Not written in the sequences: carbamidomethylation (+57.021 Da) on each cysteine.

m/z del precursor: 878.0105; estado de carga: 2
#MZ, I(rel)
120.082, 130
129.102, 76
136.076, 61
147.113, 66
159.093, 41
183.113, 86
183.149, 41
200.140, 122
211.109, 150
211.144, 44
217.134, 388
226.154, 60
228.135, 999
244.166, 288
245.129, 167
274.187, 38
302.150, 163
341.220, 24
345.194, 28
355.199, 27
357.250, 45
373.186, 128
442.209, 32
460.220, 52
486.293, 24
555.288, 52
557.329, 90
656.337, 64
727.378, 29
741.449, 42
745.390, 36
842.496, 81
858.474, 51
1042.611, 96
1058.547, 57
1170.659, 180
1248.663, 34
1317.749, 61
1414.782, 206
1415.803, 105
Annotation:
mz,ion
147.113,y_1
244.166,y_2
357.250,y_3
486.293,y_4
557.329,y_5
741.449,y_7
842.496,y_8
1042.611,y_10
1170.659,y_12
1317.749,y_13
1414.782,y_14
228.135,b_2
341.220,b_3
129.102,y_1-H2O
226.154,y_2-H2O
211.109,b_2-NH3
200.140,a_2
183.149,internal-IP-CO
211.144,internal-IP
217.134,internal-PF-CO
245.129,internal-PF
302.150,internal-PFG
373.186,internal-PFGA
460.220,internal-PFGAS
120.082,imm(F)
Top candidate: INIPFGASLTALAELPK, probability 99%
Mods: none
Elemental formula: C82H135N19O23
Monoisotopic mass: 1753.9978 Da
Cleavages seen: 12 of 16
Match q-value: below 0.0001
Measured neutral mass: 1754.006 Da
Stretches of unproven order: I1-N2, G6-A7, S8-L9, A11-L12

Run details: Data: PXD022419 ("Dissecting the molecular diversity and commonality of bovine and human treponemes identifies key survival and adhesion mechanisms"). Recorded for this sample: material: cell pellet. Enzymatic digestion was performed using trypsin. The data come from Q Exactive.